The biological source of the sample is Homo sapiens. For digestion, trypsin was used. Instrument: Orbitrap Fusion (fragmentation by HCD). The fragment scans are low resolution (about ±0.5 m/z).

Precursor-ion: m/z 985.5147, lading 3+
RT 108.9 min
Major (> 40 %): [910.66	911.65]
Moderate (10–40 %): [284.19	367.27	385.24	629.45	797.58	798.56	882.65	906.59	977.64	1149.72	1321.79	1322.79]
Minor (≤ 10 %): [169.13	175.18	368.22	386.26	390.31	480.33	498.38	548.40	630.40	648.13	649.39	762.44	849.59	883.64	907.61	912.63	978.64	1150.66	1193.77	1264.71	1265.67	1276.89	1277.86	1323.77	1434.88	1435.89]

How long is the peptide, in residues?
Peptide length = 28 residues.

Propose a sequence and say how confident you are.
[+229.1629]-VGQDPALPADTLLLGDGDAGSLTSASQR, probability 99%

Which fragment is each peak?
910.66 (b7) | 911.65 (b7 iso1) | 629.45 (b4) | 797.58 (b6) | 1321.79 (y14) | 977.64 (y10) | 1149.72 (y12) | 1322.79 (y14 iso1) | 906.59 (y9) | 882.65 (a7) | 798.56 (b6 iso1) | 1150.66 (y12 iso1) | 1434.88 (y15) | 649.39 (y6) | 648.13 (b11++) | 978.64 (y10 iso1) | 1264.71 (y13) | 548.40 (y5) | 630.40 (b4 iso1) | 907.61 (y9 iso1) | 1435.89 (y15 iso1) | 390.31 (y3) | 175.18 (y1) | 1265.67 (y13 iso1) | 849.59 (y8) | 1193.77 (b10) | 762.44 (y7)

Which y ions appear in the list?
y1, y3, y5, y6, y7, y8, y9, y10, y12, y13, y14 and y15.

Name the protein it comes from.
Chromosome transmission fidelity protein 18 homolog (CHTF18, Q8WVB6), residues 604 to 631.

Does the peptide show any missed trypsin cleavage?
Count: 0.